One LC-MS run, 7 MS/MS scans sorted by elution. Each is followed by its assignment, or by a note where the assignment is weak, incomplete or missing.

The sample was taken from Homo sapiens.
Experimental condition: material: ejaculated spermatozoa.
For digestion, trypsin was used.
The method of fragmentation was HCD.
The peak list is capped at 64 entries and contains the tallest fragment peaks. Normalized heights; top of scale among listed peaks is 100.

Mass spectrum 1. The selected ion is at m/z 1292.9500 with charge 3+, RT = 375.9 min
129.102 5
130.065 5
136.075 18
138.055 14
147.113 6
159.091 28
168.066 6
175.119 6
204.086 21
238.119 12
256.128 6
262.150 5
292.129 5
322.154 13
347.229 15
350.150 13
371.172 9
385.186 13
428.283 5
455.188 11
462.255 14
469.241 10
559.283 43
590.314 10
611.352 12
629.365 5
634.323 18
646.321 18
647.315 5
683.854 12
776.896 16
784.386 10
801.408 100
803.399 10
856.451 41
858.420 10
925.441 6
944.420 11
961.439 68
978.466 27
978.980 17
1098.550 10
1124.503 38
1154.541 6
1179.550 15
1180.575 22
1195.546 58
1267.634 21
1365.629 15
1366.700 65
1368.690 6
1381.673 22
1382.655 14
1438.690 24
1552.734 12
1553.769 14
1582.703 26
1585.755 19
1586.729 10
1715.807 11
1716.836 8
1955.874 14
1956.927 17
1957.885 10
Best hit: SPNAVVGHYTQLVWYSTYQVGC(cam)GIAYC(cam)PNQDSLK isolated at M+1 0.90
Assignments:
129.102 5 y1-H2O
130.065 5 unassigned
136.075 18 immonium Y
138.055 14 unassigned
147.113 6 y1
159.091 28 immonium W
168.066 6 unassigned
175.119 6 unassigned
204.086 21 unassigned
238.119 12 unassigned
256.128 6 unassigned
262.150 5 unassigned
292.129 5 YQ internal
322.154 13 WY-CO internal
347.229 15 y3
350.150 13 WY internal
371.172 9 unassigned
385.186 13 unassigned
428.283 5 unassigned
455.188 11 PNQD internal
462.255 14 y4
469.241 10 b5
559.283 43 unassigned
590.314 10 y5
611.352 12 unassigned
629.365 5 unassigned
634.323 18 b12^2
646.321 18 unassigned
647.315 5 unassigned
683.854 12 b13^2
776.896 16 b14^2
784.386 10 y7-NH3
801.408 100 y7
803.399 10 unassigned
856.451 41 unassigned
858.420 10 b15^2
925.441 6 b9
944.420 11 y8-NH3
961.439 68 y8
978.466 27 unassigned
978.980 17 unassigned
1098.550 10 unassigned
1124.503 38 y9
1154.541 6 b11
1179.550 15 unassigned
1180.575 22 unassigned
1195.546 58 y10
1267.634 21 b12
1365.629 15 y12
1366.700 65 b13
1368.690 6 unassigned
1381.673 22 unassigned
1382.655 14 unassigned
1438.690 24 unassigned
1552.734 12 unassigned
1553.769 14 unassigned
1582.703 26 y14
1585.755 19 unassigned
1586.729 10 b28^2
1715.807 11 unassigned
1716.836 8 unassigned
1955.874 14 y17-NH3
1956.927 17 unassigned
1957.885 10 unassigned

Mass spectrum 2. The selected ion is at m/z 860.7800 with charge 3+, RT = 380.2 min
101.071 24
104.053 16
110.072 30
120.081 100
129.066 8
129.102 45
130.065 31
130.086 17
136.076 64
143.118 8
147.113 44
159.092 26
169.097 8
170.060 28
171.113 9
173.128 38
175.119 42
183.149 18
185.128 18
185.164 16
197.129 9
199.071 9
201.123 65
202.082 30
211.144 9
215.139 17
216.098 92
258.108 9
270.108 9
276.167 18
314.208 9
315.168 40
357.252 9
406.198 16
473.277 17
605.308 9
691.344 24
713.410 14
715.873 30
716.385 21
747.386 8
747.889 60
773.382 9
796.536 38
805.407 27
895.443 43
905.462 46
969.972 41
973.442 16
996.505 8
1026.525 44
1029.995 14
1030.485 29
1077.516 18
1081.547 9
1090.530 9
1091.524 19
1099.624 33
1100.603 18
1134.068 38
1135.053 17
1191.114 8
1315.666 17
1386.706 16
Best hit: SLLSQLESLDLPGYC(cam)PLREPHR 0.90
Assignments:
101.071 24 immonium Q
104.053 16 unassigned
110.072 30 immonium H
120.081 100 unassigned
129.066 8 unassigned
129.102 45 unassigned
130.065 31 unassigned
130.086 17 unassigned
136.076 64 immonium Y
143.118 8 unassigned
147.113 44 unassigned
159.092 26 unassigned
169.097 8 unassigned
170.060 28 unassigned
171.113 9 unassigned
173.128 38 a2
175.119 42 y1
183.149 18 unassigned
185.128 18 unassigned
185.164 16 unassigned
197.129 9 unassigned
199.071 9 unassigned
201.123 65 b2
202.082 30 unassigned
211.144 9 unassigned
215.139 17 unassigned
216.098 92 unassigned
258.108 9 unassigned
270.108 9 unassigned
276.167 18 unassigned
314.208 9 b3
315.168 40 unassigned
357.252 9 unassigned
406.198 16 unassigned
473.277 17 unassigned
605.308 9 y9-H2O^2
691.344 24 y11^2
713.410 14 unassigned
715.873 30 unassigned
716.385 21 unassigned
747.386 8 unassigned
747.889 60 y12^2
773.382 9 unassigned
796.536 38 unassigned
805.407 27 y13^2
895.443 43 unassigned
905.462 46 y15^2
969.972 41 y16^2
973.442 16 unassigned
996.505 8 unassigned
1026.525 44 y17^2
1029.995 14 unassigned
1030.485 29 unassigned
1077.516 18 unassigned
1081.547 9 y18-H2O^2
1090.530 9 y18^2
1091.524 19 unassigned
1099.624 33 unassigned
1100.603 18 unassigned
1134.068 38 y19^2
1135.053 17 unassigned
1191.114 8 unassigned
1315.666 17 unassigned
1386.706 16 unassigned

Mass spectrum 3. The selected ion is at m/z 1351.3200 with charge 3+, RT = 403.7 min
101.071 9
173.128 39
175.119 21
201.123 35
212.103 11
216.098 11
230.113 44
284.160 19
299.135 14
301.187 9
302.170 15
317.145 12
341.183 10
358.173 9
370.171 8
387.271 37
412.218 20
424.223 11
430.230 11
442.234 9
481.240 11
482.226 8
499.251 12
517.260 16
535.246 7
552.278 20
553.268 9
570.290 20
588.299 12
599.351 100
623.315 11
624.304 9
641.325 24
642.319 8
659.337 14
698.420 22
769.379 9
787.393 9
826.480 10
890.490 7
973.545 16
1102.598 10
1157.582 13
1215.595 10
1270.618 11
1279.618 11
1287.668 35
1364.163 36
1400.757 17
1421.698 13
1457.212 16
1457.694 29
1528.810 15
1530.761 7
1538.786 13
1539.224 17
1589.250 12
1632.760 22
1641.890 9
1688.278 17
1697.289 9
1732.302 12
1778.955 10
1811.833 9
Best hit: SLTQSAAQSTYADGIQDYWADHLQLGQEFQVPDVLR isolated at M+1 0.90
Assignments:
101.071 9 immonium Q
173.128 39 a2
175.119 21 y1
201.123 35 b2
212.103 11 TQ-H2O internal
216.098 11 QS internal
230.113 44 TQ internal
284.160 19 b3-H2O
299.135 14 TQS-H2O internal
301.187 9 unassigned
302.170 15 b3
317.145 12 TQS internal
341.183 10 unassigned
358.173 9 QSAA internal
370.171 8 unassigned
387.271 37 y3
412.218 20 b4-H2O
424.223 11 unassigned
430.230 11 b4
442.234 9 unassigned
481.240 11 unassigned
482.226 8 unassigned
499.251 12 b5-H2O
517.260 16 b5
535.246 7 unassigned
552.278 20 unassigned
553.268 9 unassigned
570.290 20 b6-H2O
588.299 12 b6
599.351 100 y5
623.315 11 unassigned
624.304 9 unassigned
641.325 24 b7-H2O
642.319 8 unassigned
659.337 14 b7
698.420 22 y6
769.379 9 b8-H2O
787.393 9 b8
826.480 10 y7
890.490 7 unassigned
973.545 16 y8
1102.598 10 y9
1157.582 13 y19^2
1215.595 10 unassigned
1270.618 11 unassigned
1279.618 11 unassigned
1287.668 35 y11
1364.163 36 unassigned
1400.757 17 y12
1421.698 13 y24^2
1457.212 16 y25^2
1457.694 29 unassigned
1528.810 15 y13
1530.761 7 unassigned
1538.786 13 unassigned
1539.224 17 unassigned
1589.250 12 unassigned
1632.760 22 unassigned
1641.890 9 y14
1688.278 17 unassigned
1697.289 9 unassigned
1732.302 12 unassigned
1778.955 10 y15
1811.833 9 unassigned

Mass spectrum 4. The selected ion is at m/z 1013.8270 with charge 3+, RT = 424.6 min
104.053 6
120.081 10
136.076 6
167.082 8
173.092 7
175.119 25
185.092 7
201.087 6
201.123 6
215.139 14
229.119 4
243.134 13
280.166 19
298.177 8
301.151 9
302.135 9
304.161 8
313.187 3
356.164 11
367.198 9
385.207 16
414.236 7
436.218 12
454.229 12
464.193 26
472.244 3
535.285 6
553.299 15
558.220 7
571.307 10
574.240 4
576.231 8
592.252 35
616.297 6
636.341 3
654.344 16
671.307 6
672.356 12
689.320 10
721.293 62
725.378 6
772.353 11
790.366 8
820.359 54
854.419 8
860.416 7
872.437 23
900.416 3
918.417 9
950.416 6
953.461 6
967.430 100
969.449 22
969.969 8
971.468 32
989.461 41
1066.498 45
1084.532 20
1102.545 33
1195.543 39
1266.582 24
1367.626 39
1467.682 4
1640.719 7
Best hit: EIMSDLTQAIPSLSSVTAEVFVEQC(cam)ER 0.99
Assignments:
104.053 6 immonium M
120.081 10 immonium F
136.076 6 unassigned
167.082 8 PS-H2O internal
173.092 7 TA internal
175.119 25 y1
185.092 7 PS internal
201.087 6 AE internal
201.123 6 SL internal
215.139 14 a2
229.119 4 DL internal
243.134 13 b2
280.166 19 IPS-H2O internal
298.177 8 IPS internal
301.151 9 TQA internal
302.135 9 TAE internal
304.161 8 y2
313.187 3 QAI internal
356.164 11 b3-H2O
367.198 9 unassigned
385.207 16 PSLS internal
414.236 7 LTQA internal
436.218 12 unassigned
454.229 12 unassigned
464.193 26 y3
472.244 3 PSLSS internal
535.285 6 unassigned
553.299 15 unassigned
558.220 7 b5-H2O
571.307 10 PSLSSV internal
574.240 4 y4-H2O
576.231 8 b5
592.252 35 y4
616.297 6 unassigned
636.341 3 unassigned
654.344 16 unassigned
671.307 6 b6-H2O
672.356 12 unassigned
689.320 10 b6
721.293 62 y5
725.378 6 unassigned
772.353 11 b7-H2O
790.366 8 b7
820.359 54 y6
854.419 8 unassigned
860.416 7 unassigned
872.437 23 unassigned
900.416 3 b8-H2O
918.417 9 b8
950.416 6 unassigned
953.461 6 unassigned
967.430 100 y7
969.449 22 unassigned
969.969 8 unassigned
971.468 32 unassigned
989.461 41 b9
1066.498 45 y8
1084.532 20 b10-H2O
1102.545 33 b10
1195.543 39 y9
1266.582 24 y10
1367.626 39 y11
1467.682 4 unassigned
1640.719 7 unassigned

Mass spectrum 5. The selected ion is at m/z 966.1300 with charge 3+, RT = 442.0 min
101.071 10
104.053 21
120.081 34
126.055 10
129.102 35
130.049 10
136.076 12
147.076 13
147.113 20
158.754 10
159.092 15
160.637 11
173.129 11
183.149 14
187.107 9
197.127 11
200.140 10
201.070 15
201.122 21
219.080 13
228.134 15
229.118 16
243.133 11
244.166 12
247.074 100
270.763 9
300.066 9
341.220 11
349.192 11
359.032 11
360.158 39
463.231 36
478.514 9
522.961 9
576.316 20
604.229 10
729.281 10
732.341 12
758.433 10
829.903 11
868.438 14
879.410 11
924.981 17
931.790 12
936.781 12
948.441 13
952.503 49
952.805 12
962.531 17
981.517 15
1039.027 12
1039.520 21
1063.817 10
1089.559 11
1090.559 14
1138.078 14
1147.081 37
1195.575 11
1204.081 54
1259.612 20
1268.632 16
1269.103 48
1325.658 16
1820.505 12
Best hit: MDLEDN(deam)TDLIEMREEVSSLVINAMK 0.55 or MDLEDNTDLIEMREEVSSLVINAMK isolated at M+1 0.45
Deamidation and a 13C precursor both add about 1 Da.
Assignments (top candidate):
101.071 10 unassigned
104.053 21 immonium M
120.081 34 unassigned
126.055 10 unassigned
129.102 35 y1-H2O
130.049 10 unassigned
136.076 12 unassigned
147.076 13 unassigned
147.113 20 y1
158.754 10 unassigned
159.092 15 unassigned
160.637 11 unassigned
173.129 11 SL-CO internal
183.149 14 unassigned
187.107 9 VS internal
197.127 11 unassigned
200.140 10 IN-CO internal
201.070 15 unassigned
201.122 21 SL internal
219.080 13 a2
228.134 15 IN internal
229.118 16 DL internal
243.133 11 LE internal
244.166 12 unassigned
247.074 100 b2
270.763 9 unassigned
300.066 9 unassigned
341.220 11 unassigned
349.192 11 y3
359.032 11 unassigned
360.158 39 b3
463.231 36 y4
478.514 9 unassigned
522.961 9 unassigned
576.316 20 y5
604.229 10 b5
729.281 10 unassigned
732.341 12 unassigned
758.433 10 unassigned
829.903 11 unassigned
868.438 14 y15^2
879.410 11 unassigned
924.981 17 y16^2
931.790 12 unassigned
936.781 12 unassigned
948.441 13 unassigned
952.503 49 unassigned
952.805 12 unassigned
962.531 17 y9
981.517 15 y17^2
1039.027 12 y18^2
1039.520 21 y18^2 13C
1063.817 10 unassigned
1089.559 11 y19^2
1090.559 14 unassigned
1138.078 14 y20-H2O^2
1147.081 37 y20^2
1195.575 11 y21-H2O^2
1204.081 54 unassigned
1259.612 20 unassigned
1268.632 16 unassigned
1269.103 48 y22^2
1325.658 16 y23^2
1820.505 12 unassigned

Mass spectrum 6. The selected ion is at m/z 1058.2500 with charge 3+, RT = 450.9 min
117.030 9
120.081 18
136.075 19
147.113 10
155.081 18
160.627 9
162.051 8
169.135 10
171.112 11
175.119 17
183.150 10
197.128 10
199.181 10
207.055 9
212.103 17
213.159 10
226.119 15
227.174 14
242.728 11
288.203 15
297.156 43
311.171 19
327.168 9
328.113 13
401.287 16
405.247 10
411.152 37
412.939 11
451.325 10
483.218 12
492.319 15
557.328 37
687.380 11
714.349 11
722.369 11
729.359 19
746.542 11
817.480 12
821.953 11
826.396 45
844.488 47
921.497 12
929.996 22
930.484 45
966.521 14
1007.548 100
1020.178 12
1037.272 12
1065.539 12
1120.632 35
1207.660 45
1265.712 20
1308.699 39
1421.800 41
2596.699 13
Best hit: LLASATPVSGISLPDDTLLTSLYNSELILR 0.90
Assignments:
117.030 9 unassigned
120.081 18 unassigned
136.075 19 immonium Y
147.113 10 unassigned
155.081 18 unassigned
160.627 9 unassigned
162.051 8 unassigned
169.135 10 PV-CO internal
171.112 11 GI internal
175.119 17 y1
183.150 10 unassigned
197.128 10 PV internal
199.181 10 a2
207.055 9 unassigned
212.103 17 unassigned
213.159 10 unassigned
226.119 15 unassigned
227.174 14 b2
242.728 11 unassigned
288.203 15 y2
297.156 43 unassigned
311.171 19 unassigned
327.168 9 unassigned
328.113 13 PDD internal
401.287 16 y3
405.247 10 unassigned
411.152 37 unassigned
412.939 11 unassigned
451.325 10 unassigned
483.218 12 unassigned
492.319 15 unassigned
557.328 37 b6
687.380 11 unassigned
714.349 11 unassigned
722.369 11 unassigned
729.359 19 unassigned
746.542 11 unassigned
817.480 12 unassigned
821.953 11 unassigned
826.396 45 unassigned
844.488 47 y7
921.497 12 unassigned
929.996 22 unassigned
930.484 45 unassigned
966.521 14 unassigned
1007.548 100 y8
1020.178 12 unassigned
1037.272 12 unassigned
1065.539 12 unassigned
1120.632 35 y9
1207.660 45 y10
1265.712 20 unassigned
1308.699 39 y11
1421.800 41 y12
2596.699 13 unassigned

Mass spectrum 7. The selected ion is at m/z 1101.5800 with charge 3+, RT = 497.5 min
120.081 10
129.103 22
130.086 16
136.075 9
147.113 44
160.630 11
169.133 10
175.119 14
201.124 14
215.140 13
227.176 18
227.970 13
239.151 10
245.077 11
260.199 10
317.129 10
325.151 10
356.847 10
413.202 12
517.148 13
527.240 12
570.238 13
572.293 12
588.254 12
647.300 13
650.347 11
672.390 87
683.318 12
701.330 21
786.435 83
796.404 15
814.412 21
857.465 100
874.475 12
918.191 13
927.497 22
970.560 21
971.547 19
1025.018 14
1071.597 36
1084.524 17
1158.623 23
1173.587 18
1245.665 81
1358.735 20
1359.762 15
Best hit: LEDETLLINMIC(cam)GVVSGVISSTIANPTDVLK isolated at M+1 0.85
Assignments:
120.081 10 unassigned
129.103 22 y1-H2O
130.086 16 y1-NH3
136.075 9 unassigned
147.113 44 y1
160.630 11 unassigned
169.133 10 unassigned
175.119 14 unassigned
201.124 14 IS internal
215.140 13 a2
227.176 18 LL internal
227.970 13 unassigned
239.151 10 unassigned
245.077 11 ED internal
260.199 10 y2
317.129 10 unassigned
325.151 10 unassigned
356.847 10 unassigned
413.202 12 PTDV internal
517.148 13 unassigned
527.240 12 unassigned
570.238 13 b5-H2O
572.293 12 unassigned
588.254 12 b5
647.300 13 unassigned
650.347 11 unassigned
672.390 87 y6
683.318 12 b6-H2O
701.330 21 b6
786.435 83 y7
796.404 15 b7-H2O
814.412 21 b7
857.465 100 y8
874.475 12 unassigned
918.191 13 unassigned
927.497 22 b8
970.560 21 y9
971.547 19 unassigned
1025.018 14 unassigned
1071.597 36 y10
1084.524 17 unassigned
1158.623 23 y11
1173.587 18 unassigned
1245.665 81 y12
1358.735 20 y13
1359.762 15 unassigned